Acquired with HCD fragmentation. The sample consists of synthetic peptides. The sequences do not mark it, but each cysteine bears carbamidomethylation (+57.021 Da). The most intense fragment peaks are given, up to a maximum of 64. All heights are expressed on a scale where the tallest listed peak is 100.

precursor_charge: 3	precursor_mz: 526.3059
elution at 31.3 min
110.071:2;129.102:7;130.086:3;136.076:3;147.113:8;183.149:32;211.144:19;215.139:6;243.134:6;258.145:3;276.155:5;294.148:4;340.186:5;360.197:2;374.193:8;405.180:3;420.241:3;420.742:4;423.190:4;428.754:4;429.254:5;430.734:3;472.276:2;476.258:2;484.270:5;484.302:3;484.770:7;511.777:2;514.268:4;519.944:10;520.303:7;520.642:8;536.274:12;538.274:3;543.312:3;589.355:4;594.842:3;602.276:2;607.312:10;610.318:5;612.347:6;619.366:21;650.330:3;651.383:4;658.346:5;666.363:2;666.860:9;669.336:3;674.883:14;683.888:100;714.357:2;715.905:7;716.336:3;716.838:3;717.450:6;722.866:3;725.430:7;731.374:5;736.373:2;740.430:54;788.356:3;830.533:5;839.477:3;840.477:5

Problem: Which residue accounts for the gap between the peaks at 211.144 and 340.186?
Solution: A residue mass of 129.043, that of glutamate (E), matches the observed gap of 129.042.

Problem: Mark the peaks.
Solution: {"110.071": "immonium H", "129.102": "y1-H2O", "130.086": "y1-NH3", "147.113": "y1", "183.149": "a2", "211.144": "b2", "215.139": "internal-LE-CO", "243.134": "internal-LE", "258.145": "y2-H2O", "276.155": "y2", "340.186": "b3", "374.193": "b7^2", "430.734": "b8^2", "484.302": "y8^2", "520.303": "precursor-H2O^3", "520.642": "precursor-H2O^3 13C", "589.355": "y5", "594.842": "b11^2", "610.318": "b6", "619.366": "y11^2", "651.383": "b12^2", "674.883": "y12-H2O^2", "683.888": "y12^2", "715.905": "b13^2", "717.450": "y6", "740.430": "y13^2", "830.533": "y7"}

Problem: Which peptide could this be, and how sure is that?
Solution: PLEGNVHLKSLIEK - 99%

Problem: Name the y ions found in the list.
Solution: y1, y2, y5, y6, y7, y8, y11, y12 and y13.

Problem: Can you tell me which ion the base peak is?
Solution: m/z 683.888: y12^2, the last 12 residues (EGNVHLKSLIEK), charge 2+.

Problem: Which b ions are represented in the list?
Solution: b2, b3, b6, b7, b8, b11, b12 and b13.

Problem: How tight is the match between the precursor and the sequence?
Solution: The calculated m/z comes out at 526.3068, for an error of -1.6 ppm.